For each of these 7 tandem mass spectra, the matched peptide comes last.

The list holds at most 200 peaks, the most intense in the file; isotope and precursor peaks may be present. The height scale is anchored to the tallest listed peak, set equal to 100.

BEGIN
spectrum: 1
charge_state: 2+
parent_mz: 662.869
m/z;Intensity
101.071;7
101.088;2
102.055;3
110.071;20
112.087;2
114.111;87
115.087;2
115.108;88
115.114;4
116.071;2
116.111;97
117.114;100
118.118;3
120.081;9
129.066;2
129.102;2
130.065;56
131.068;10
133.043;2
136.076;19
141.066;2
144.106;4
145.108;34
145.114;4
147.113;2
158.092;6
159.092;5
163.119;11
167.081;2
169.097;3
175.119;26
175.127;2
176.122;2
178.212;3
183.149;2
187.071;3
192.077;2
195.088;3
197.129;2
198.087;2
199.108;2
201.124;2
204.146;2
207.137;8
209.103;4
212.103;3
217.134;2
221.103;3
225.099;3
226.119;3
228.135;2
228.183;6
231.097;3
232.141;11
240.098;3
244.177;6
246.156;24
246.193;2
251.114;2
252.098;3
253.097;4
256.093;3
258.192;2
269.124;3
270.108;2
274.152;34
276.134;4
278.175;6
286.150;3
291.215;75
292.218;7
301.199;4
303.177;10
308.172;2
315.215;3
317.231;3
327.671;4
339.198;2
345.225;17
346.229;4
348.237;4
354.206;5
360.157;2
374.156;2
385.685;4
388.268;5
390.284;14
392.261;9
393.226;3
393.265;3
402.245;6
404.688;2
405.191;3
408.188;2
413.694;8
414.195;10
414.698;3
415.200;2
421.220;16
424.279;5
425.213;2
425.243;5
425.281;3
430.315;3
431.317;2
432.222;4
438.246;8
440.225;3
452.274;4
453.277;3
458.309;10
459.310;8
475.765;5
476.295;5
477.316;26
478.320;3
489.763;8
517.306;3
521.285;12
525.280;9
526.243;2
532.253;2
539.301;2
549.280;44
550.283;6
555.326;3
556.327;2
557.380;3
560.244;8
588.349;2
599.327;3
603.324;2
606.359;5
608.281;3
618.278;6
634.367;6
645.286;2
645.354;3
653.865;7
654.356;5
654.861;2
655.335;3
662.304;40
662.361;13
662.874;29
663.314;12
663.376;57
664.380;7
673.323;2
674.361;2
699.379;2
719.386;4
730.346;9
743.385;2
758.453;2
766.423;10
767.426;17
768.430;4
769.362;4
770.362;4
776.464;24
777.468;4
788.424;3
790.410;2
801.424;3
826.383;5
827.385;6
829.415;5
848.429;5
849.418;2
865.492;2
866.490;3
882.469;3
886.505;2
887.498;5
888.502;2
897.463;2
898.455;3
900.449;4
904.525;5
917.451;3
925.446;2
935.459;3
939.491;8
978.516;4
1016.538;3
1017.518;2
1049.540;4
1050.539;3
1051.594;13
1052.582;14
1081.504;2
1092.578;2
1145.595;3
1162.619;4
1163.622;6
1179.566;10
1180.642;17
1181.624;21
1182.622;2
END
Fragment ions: 117.11 is reporter ion | 116.11 is reporter ion | 115.11 is reporter ion | 114.11 is reporter ion | 291.22 is y1 | 549.28 is b3 | 274.15 is b1 | 145.11 is intact tag | 662.87 is p++ | 477.32 is y3 | 246.16 is a1 | 776.46 is y6 | 421.22 is b2 | 390.28 is y2 | 1051.59 is y8 | 521.29 is a3 | 120.08 is immonium F | 292.22 is y1 isotope | 653.87 is p-H2O++ | 101.07 is immonium Q | 550.28 is b3 isotope | 904.53 is y7 | 887.50 is y7-NH3 | 606.36 is y4 | 848.43 is b6 | 654.36 is p-NH3++ | 777.47 is y6 isotope | 719.39 is b5 | 115.11 is reporter ion | 102.06 is immonium E | 393.23 is a2 | 935.46 is b7 | 917.45 is b7-H2O | 478.32 is y3 isotope | 118.12 is reporter ion isotope | 532.25 is b3-NH3 | 588.35 is y4-H2O | 886.51 is y7-H2O | 758.45 is y6-H2O | 654.86 is p-NH3++ isotope | 888.50 is y7-NH3 isotope
Assignment: [iTRAQ4plex]-EFQLGESVK[iTRAQ4plex] (near certain, 99%)
Measured neutral mass: 1323.723 Da

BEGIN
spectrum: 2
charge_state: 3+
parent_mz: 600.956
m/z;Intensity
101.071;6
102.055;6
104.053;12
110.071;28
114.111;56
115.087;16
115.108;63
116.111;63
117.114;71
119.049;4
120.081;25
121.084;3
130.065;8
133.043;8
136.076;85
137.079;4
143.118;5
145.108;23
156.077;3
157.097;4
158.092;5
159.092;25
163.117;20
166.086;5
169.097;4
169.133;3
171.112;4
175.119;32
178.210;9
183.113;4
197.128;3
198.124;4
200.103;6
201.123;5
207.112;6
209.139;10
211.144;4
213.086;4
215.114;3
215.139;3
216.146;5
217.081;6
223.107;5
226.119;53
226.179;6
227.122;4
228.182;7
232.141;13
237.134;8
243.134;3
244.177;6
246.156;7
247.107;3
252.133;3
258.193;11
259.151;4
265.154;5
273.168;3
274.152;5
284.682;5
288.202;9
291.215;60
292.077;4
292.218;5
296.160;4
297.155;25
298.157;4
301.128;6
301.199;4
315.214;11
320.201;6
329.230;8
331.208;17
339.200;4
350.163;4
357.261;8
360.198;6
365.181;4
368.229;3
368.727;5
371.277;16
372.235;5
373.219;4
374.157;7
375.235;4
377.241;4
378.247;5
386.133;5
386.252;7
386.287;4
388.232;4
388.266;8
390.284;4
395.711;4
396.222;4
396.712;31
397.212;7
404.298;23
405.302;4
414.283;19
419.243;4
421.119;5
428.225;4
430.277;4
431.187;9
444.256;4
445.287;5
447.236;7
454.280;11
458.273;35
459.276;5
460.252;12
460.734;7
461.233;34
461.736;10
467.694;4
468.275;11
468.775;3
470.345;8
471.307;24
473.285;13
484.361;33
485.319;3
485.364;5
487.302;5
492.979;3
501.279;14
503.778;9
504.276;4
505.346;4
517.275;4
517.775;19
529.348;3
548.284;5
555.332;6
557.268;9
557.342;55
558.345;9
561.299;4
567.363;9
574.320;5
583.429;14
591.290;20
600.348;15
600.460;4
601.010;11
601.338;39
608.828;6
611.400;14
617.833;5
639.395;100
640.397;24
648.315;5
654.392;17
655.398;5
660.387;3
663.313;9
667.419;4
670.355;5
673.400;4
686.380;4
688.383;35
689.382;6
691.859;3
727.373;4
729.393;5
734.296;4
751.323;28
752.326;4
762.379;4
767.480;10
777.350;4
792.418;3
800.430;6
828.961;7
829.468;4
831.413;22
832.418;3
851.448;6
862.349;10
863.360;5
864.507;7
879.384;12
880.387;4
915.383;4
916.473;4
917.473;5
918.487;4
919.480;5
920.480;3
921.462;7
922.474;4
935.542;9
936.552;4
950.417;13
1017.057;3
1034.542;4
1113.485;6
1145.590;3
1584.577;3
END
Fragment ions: 136.08 is immonium Y | 117.11 is reporter ion | 115.11 is reporter ion | 116.11 is reporter ion | 114.11 is reporter ion | 557.34 is b4 | 458.27 is b3 | 688.38 is b5 | 175.12 is y1 | 751.32 is y6 | 145.11 is intact tag | 591.29 is y5 | 331.21 is y3 | 232.14 is y2 | 950.42 is y8 | 879.38 is y7 | 104.05 is immonium M | 460.25 is y4 | 862.35 is y7-NH3 | 431.19 is y7-H2O++ | 558.35 is b4 isotope | 133.04 is immonium C(cam) | 329.23 is b2 | 1113.49 is y9 | 101.07 is immonium Q | 689.38 is b5 isotope | 851.45 is b6 | 102.06 is immonium E | 158.09 is y1-NH3 | 216.15 is b1 | 863.36 is y7-NH3 isotope | 421.12 is int C[Carbamidomethyl]ME | 459.28 is b3 isotope | 734.30 is y6-NH3 | 880.39 is y7 isotope | 137.08 is immonium Y isotope | 430.28 is a3 | 752.33 is y6 isotope | 529.35 is a4 | 215.11 is y2-NH3 | 660.39 is a5
Assignment: [iTRAQ4plex]-AIEVMYAQC[Carbamidomethyl]MEVGR (near certain, 99%)
Measured neutral mass: 1799.846 Da

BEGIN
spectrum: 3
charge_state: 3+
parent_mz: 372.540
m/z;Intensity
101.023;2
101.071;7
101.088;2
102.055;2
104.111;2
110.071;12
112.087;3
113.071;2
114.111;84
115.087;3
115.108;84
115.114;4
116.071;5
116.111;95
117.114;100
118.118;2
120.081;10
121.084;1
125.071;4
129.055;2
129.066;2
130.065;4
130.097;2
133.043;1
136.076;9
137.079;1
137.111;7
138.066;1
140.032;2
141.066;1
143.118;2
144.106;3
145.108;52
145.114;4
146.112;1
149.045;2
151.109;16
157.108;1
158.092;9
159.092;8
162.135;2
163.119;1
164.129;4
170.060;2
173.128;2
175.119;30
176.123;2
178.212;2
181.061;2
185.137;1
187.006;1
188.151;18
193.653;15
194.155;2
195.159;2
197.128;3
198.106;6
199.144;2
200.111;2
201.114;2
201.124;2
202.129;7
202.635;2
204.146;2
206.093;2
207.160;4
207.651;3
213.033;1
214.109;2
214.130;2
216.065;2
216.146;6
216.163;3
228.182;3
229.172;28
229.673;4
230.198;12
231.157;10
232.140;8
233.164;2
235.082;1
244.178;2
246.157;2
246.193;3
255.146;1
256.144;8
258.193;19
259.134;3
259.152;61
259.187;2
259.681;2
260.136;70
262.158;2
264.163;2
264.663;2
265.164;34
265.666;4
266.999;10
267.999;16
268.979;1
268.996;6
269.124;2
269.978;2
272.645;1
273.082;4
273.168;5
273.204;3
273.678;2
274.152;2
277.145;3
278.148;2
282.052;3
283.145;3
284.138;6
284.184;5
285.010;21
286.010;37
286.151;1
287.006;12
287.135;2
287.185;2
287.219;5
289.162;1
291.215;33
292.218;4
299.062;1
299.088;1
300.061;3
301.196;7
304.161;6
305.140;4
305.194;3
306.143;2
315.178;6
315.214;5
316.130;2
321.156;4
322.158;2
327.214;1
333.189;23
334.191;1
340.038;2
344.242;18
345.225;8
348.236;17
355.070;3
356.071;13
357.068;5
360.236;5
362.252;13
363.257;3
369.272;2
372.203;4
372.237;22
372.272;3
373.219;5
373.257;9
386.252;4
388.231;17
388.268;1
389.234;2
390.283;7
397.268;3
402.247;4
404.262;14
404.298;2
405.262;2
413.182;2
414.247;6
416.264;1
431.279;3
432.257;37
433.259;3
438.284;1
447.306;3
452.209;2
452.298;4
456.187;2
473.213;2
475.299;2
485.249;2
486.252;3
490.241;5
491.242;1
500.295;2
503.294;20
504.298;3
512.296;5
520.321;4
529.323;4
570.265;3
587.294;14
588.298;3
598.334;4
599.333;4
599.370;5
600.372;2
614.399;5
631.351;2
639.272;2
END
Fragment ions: 117.11 is reporter ion | 116.11 is reporter ion | 115.11 is reporter ion | 114.11 is reporter ion | 145.11 is intact tag | 265.16 is b3++ | 175.12 is y1 | 151.11 is b1++ | 587.29 is y4 | 158.09 is y1-NH3 | 159.09 is immonium W | 304.16 is y2 | 490.24 is y3 | 512.30 is b3-NH3 | 529.32 is b3 | 115.11 is reporter ion | 265.67 is b3++ isotope | 112.09 is immonium R-NH3 | 588.30 is y4 isotope | 397.27 is b2-NH3 | 207.65 is b2++ | 570.27 is y4-NH3 | 102.06 is immonium E | 287.14 is y2-NH3 | 176.12 is y1 isotope | 118.12 is reporter ion isotope | 473.21 is y3-NH3 | 491.24 is y3 isotope | 146.11 is intact tag isotope | 157.11 is y1-H2O | 286.15 is y2-H2O
Assignment: [iTRAQ4plex]-RLDPWER (very likely, 90%)
Measured neutral mass: 1114.598 Da

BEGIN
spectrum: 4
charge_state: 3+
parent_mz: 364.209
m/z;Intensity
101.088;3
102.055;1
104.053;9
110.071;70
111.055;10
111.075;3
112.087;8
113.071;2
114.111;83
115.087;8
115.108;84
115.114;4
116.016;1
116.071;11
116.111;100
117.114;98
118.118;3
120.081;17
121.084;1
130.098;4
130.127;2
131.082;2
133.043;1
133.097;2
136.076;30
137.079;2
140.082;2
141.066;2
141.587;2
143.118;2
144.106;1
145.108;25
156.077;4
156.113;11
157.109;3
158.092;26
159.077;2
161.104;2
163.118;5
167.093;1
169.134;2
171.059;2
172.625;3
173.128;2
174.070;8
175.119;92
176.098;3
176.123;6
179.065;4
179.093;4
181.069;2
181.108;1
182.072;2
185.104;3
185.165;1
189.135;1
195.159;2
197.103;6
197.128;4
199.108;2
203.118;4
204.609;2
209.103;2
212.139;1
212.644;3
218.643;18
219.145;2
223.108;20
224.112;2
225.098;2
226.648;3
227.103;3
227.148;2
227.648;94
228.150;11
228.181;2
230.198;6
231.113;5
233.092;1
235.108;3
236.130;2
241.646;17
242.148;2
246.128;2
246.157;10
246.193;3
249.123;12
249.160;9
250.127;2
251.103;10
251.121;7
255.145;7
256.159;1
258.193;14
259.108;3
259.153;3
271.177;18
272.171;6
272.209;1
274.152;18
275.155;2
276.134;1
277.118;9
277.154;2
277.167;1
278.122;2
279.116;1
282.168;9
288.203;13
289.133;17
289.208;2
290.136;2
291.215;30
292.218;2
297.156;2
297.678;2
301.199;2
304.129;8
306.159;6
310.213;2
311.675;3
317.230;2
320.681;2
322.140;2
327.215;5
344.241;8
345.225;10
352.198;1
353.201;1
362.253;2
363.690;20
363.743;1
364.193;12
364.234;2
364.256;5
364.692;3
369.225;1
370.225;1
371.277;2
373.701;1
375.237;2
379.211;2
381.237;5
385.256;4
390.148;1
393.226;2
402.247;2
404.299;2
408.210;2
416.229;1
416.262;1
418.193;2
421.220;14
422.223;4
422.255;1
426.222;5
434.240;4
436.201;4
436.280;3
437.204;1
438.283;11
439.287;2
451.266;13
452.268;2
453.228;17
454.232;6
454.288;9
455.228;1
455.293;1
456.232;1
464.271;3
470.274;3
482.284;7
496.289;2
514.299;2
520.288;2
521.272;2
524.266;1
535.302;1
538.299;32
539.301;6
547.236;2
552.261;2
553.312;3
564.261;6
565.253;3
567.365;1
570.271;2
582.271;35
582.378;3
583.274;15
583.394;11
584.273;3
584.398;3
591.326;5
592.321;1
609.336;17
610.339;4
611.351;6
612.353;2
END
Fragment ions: 116.11 is reporter ion | 117.11 is reporter ion | 175.12 is y1 | 115.11 is reporter ion | 114.11 is reporter ion | 110.07 is immonium H | 538.30 is y4 | 136.08 is immonium Y | 158.09 is y1-NH3 | 145.11 is intact tag | 271.18 is y2-NH3 | 609.34 is y5 | 241.65 is b3++ | 258.19 is b1 | 288.20 is y2 | 451.27 is y3 | 345.23 is b2 | 454.29 is a3 | 112.09 is immonium R-NH3 | 304.13 is int ASY-H2O | 482.28 is b3 | 230.20 is a1 | 176.12 is y1 isotope | 539.30 is y4 isotope | 327.22 is b2-H2O | 591.33 is y5-H2O | 434.24 is y3-NH3 | 610.34 is y5 isotope | 115.11 is reporter ion | 464.27 is b3-H2O | 118.12 is reporter ion isotope | 157.11 is y1-H2O | 311.68 is b5-H2O++ | 111.08 is immonium H isotope | 289.21 is y2 isotope | 452.27 is y3 isotope | 320.68 is b5++ | 317.23 is a2 | 520.29 is y4-H2O | 242.15 is b3++ isotope | 521.27 is y4-NH3 | 322.14 is int ASY | 137.08 is immonium Y isotope | 408.21 is y7-H2O++ | 277.17 is b4++ | 373.70 is y6++ | 455.29 is a3 isotope
Assignment: [iTRAQ4plex]-LSHASYLR (near certain, 99%)
Measured neutral mass: 1089.605 Da

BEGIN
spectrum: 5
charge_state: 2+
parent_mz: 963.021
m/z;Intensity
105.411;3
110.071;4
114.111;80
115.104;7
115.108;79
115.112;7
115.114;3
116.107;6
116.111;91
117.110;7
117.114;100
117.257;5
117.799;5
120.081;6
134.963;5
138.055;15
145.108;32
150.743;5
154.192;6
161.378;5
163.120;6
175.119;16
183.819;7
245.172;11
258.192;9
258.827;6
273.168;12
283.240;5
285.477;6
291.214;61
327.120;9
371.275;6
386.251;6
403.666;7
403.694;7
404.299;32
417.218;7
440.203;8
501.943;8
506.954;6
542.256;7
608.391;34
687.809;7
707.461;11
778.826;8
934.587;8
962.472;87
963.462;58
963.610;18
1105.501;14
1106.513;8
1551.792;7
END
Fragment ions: 117.11 is reporter ion | 116.11 is reporter ion | 114.11 is reporter ion | 115.11 is reporter ion | 291.21 is y1 | 608.39 is y4 | 145.11 is intact tag | 404.30 is y2 | 1105.50 is b13 | 273.17 is b1 | 707.46 is y5 | 245.17 is a1 | 934.59 is y8 | 1106.51 is b13 isotope | 115.10 is reporter ion | 417.22 is b3 | 117.11 is reporter ion | 115.11 is reporter ion | 120.08 is immonium F | 116.11 is reporter ion | 115.11 is reporter ion
Assignment: [iTRAQ4plex]-QSGTGSGGSAGGGLVGFLK[iTRAQ4plex] (very likely, 90%)
Measured neutral mass: 1924.027 Da

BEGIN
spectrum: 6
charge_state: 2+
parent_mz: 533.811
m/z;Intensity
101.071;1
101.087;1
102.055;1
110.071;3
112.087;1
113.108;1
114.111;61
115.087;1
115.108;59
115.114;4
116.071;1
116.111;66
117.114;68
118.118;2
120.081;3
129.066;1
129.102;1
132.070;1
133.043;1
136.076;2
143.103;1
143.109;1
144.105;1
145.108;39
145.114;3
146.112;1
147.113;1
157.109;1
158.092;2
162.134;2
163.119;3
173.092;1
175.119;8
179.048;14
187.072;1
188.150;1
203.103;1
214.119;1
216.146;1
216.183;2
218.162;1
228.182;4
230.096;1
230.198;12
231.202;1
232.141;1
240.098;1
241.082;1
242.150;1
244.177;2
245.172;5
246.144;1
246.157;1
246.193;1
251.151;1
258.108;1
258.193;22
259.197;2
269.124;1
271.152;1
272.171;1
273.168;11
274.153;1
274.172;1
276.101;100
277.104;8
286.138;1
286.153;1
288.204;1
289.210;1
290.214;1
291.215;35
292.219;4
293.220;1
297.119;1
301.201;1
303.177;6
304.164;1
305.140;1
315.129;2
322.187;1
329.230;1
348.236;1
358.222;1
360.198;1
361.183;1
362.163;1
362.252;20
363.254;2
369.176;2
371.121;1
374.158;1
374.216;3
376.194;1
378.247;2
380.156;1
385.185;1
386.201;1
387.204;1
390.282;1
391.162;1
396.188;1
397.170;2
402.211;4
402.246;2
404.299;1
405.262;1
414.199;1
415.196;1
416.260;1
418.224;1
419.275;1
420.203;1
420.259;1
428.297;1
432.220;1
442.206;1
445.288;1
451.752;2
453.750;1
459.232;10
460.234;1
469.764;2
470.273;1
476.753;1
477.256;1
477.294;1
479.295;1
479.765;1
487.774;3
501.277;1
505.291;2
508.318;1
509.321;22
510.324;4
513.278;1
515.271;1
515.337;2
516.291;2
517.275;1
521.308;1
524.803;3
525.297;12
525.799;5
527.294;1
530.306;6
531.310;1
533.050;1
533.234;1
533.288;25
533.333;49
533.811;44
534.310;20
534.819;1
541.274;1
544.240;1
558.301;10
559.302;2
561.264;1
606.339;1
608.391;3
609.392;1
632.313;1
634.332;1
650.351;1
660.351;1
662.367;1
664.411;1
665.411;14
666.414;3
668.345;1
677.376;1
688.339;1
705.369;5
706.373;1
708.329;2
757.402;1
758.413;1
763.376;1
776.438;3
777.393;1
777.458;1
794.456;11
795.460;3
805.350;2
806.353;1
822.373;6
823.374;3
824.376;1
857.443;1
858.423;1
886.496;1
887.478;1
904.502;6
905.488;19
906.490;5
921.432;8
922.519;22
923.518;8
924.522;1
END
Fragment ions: 117.11 is reporter ion | 116.11 is reporter ion | 114.11 is reporter ion | 115.11 is reporter ion | 533.81 is p++ | 145.11 is intact tag | 291.22 is y1 | 509.32 is y3 | 362.25 is y2 | 534.31 is p++ isotope | 665.41 is y5 | 525.30 is p-NH3++ | 794.46 is y6 | 273.17 is b1 | 558.30 is b4 | 459.23 is b3 | 530.31 is a4 | 525.80 is p-NH3++ isotope | 705.37 is b5 | 245.17 is a1 | 402.21 is b2 | 115.11 is reporter ion | 292.22 is y1 isotope | 510.32 is y3 isotope | 666.41 is y5 isotope | 776.44 is y6-H2O | 608.39 is y4 | 120.08 is immonium F | 795.46 is y6 isotope | 374.22 is a2 | 524.80 is p-H2O++ | 363.25 is y2 isotope | 559.30 is b4 isotope | 118.12 is reporter ion isotope | 541.27 is b4-NH3 | 706.37 is b5 isotope | 677.38 is a5 | 460.23 is b3 isotope | 146.11 is intact tag isotope | 609.39 is y4 isotope | 286.14 is int EGV | 101.07 is immonium Q | 304.16 is int GVF | 688.34 is b5-NH3 | 531.31 is a4 isotope | 293.22 is y1 2nd isotope | 385.19 is b2-NH3 | 442.21 is b3-NH3 | 102.06 is immonium E | 274.17 is b1 isotope
Assignment: [iTRAQ4plex]-QEGVFAK[iTRAQ4plex] (near certain, 99%)
Measured neutral mass: 1065.607 Da

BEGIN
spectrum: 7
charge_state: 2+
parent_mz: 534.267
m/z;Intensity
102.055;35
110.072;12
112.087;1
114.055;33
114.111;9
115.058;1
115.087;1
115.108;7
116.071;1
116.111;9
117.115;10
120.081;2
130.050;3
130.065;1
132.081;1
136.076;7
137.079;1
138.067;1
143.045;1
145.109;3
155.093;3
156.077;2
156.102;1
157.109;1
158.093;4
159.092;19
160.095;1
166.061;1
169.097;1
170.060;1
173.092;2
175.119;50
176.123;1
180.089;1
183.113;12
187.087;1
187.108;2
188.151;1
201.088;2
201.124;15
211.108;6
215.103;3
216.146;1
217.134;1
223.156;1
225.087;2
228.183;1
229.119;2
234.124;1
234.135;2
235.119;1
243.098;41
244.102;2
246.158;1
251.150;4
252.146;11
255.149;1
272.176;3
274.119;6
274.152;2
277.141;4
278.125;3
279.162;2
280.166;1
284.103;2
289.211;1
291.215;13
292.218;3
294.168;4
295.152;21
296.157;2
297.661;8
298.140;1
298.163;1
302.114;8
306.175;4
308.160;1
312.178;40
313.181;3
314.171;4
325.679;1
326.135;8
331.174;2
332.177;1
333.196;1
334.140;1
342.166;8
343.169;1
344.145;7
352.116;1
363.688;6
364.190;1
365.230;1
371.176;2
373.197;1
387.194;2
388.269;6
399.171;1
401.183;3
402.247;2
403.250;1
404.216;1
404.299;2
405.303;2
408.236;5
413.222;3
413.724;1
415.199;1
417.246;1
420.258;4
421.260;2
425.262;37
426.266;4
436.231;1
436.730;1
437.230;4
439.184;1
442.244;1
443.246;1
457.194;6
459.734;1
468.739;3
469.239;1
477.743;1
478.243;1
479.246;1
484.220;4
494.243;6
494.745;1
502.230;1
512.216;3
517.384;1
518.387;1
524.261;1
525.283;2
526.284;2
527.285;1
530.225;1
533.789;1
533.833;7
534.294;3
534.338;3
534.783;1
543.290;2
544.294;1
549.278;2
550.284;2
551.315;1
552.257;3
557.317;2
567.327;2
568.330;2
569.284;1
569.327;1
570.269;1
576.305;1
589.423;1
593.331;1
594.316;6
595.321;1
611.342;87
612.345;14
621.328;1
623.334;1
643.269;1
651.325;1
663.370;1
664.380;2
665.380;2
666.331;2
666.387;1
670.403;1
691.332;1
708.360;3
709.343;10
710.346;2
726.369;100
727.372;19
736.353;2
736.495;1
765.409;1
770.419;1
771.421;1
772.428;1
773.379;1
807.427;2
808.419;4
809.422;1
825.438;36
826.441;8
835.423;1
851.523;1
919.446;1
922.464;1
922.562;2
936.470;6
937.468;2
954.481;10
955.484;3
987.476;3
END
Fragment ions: 726.37 is y5 | 611.34 is y4 | 175.12 is y1 | 243.10 is b2 | 312.18 is y2 | 425.26 is y3 | 825.44 is y6 | 102.06 is immonium E | 295.15 is y2-NH3 | 159.09 is immonium W | 727.37 is y5 isotope | 201.12 is int EV-CO | 612.35 is y4 isotope | 110.07 is immonium H | 117.12 is reporter ion | 954.48 is y7 | 709.34 is y5-NH3 | 116.11 is reporter ion | 114.11 is reporter ion | 326.14 is int EVD-H2O | 302.11 is int DW | 342.17 is b3 | 826.44 is y6 isotope | 297.66 is y4-NH3++ | 115.11 is reporter ion | 344.15 is int EVD | 211.11 is int EV-H2O | 936.47 is y7-H2O | 363.69 is y5++ | 594.32 is y4-NH3 | 274.12 is int DW-CO | 457.19 is b4 | 408.24 is y3-NH3 | 306.18 is y4++ | 294.17 is y2-H2O | 314.17 is a3 | 158.09 is y1-NH3 | 251.15 is int IH | 437.23 is int WIH | 426.27 is y3 isotope | 401.18 is int VDW | 552.26 is int DWIH | 215.10 is a2 | 468.74 is y7-H2O++ | 413.22 is y6++ | 955.48 is y7 isotope | 313.18 is y2 isotope | 708.36 is y5-H2O | 937.47 is y7-H2O isotope | 807.43 is y6-H2O | 710.35 is y5-NH3 isotope | 244.10 is b2 isotope | 229.12 is int EV | 225.09 is b2-H2O | 296.16 is y2-NH3 isotope | 157.11 is y1-H2O | 643.27 is b5 | 298.16 is y4-NH3++ isotope | 176.12 is y1 isotope | 112.09 is immonium R-NH3 | 364.19 is y5++ isotope | 223.16 is int IH-CO | 595.32 is y4-NH3 isotope | 593.33 is y4-H2O | 160.10 is immonium W isotope | 415.20 is int DWI | 413.72 is y6++ isotope | 439.18 is b4-H2O | 530.23 is int EVDW | 477.74 is y7++ | 404.22 is y6-H2O++ | 469.24 is y7-H2O++ isotope | 343.17 is b3 isotope
Assignment: [Acetyl]-AEVDWIHR (near certain, 99%)
Measured neutral mass: 1066.519 Da

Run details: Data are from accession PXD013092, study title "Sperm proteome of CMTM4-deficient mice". The sample analysed here came from Mus musculus. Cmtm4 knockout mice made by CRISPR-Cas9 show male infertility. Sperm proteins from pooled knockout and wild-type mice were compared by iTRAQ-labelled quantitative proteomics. Sample conditions: material: sperm; itraq mix: Cmtm4 knockout and wild type. Digested with trypsin. The spectra were recorded on Q Exactive.